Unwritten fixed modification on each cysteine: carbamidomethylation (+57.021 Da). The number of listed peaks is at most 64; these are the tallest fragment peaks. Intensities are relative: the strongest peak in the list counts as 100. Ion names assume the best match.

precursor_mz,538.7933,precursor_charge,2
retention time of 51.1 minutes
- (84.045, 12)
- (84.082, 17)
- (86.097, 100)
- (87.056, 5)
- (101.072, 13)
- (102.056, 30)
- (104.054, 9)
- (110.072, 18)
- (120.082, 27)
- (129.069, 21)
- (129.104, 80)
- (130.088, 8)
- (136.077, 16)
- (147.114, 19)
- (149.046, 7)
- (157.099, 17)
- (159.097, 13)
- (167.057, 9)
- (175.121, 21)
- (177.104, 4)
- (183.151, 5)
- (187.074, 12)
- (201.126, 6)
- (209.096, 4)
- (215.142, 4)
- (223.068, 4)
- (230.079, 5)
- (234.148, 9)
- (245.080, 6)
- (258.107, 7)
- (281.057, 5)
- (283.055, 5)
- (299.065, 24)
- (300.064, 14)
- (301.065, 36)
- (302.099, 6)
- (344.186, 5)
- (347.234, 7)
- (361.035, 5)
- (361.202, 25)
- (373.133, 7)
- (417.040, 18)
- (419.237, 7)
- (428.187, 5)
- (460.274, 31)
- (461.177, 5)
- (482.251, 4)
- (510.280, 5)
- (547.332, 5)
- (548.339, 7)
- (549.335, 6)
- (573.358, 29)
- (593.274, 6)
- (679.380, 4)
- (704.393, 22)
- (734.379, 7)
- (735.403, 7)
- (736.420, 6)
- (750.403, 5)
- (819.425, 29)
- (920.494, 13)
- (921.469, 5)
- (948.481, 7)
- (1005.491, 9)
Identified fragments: 147.11 = y1 +K | 234.15 = y2 +S | 347.23 = y3 +L | 920.49 = y8 | 510.28 = y9²⁺ +V | 157.10 = b2 +GV | 130.09 = y1-NH3 | 129.10 = a2 | 461.18 = int(VDDM) | 84.08 = immonium K-NH3 | 86.10 = immonium L/I | 104.05 = immonium M
ID: GVDDMVLLSK - moderate, 75%
Neutral mass: 1075.572 Da

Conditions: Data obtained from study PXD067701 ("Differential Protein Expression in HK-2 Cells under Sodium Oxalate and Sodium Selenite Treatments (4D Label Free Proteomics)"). Sampled organism(s): Homo sapiens. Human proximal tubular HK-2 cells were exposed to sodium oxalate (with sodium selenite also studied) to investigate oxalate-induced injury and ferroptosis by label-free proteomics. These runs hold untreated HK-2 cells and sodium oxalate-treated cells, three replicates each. Protein digestion was performed with trypsin. Spectra from Q Exactive, fragmentation method HCD.